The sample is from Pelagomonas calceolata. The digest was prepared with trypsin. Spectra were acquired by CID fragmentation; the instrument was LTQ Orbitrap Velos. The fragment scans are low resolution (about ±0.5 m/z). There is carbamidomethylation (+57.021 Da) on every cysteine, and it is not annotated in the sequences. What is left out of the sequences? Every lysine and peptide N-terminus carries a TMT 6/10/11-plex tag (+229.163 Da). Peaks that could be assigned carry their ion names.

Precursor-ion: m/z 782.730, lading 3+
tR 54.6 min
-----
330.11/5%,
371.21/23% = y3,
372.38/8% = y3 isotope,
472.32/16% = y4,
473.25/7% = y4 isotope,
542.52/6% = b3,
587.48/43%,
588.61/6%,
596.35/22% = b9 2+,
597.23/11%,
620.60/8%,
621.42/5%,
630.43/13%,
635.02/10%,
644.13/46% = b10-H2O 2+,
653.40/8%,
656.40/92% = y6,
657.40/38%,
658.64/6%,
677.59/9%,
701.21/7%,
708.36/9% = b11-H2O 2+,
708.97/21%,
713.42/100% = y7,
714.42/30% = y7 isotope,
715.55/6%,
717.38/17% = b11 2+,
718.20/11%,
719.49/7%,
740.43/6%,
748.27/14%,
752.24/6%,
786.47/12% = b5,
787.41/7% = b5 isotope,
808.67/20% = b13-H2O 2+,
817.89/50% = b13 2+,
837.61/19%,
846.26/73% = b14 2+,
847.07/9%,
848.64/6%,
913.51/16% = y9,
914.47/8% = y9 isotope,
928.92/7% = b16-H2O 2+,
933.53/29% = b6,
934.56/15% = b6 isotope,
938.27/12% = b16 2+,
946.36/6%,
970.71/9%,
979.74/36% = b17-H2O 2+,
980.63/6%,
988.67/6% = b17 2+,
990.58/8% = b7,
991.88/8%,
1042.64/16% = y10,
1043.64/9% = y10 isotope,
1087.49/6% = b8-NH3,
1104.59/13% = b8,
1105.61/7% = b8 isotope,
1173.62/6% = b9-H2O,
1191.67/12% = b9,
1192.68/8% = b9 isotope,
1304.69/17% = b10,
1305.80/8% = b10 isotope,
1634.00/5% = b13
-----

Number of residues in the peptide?
Peptide length = 20 residues.

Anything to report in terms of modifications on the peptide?
No modifications to list.

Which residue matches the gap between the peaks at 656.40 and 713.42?
A difference of 57.02 is observed; it matches glycine (G), residue mass 57.02.

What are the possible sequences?
* ALQDEFGNSLEEAGPSTPVR	99%

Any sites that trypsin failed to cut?
No missed sites.

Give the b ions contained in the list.
b3, b5, b6, b7, b8, b9, b10, b11, b13, b14, b16 and b17.

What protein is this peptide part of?
Translation initiation factor IF-2, chloroplastic (PECAL_3P20530, A0A8J2SKJ2), residues 509 to 528.